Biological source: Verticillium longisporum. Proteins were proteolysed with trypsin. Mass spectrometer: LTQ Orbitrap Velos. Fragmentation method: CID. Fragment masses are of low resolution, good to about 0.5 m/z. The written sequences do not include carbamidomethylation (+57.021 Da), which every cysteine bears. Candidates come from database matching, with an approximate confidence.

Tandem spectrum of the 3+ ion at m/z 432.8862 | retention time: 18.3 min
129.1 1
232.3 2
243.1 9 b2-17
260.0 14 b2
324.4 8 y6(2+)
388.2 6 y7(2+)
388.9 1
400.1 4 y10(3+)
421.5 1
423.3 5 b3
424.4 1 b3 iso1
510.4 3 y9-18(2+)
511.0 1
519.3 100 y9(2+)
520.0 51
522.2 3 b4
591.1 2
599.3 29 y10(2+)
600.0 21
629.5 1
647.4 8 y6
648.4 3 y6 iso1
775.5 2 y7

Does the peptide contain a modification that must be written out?
Negative.

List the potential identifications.
VCYVKPSCVGK
P(correct): 0.99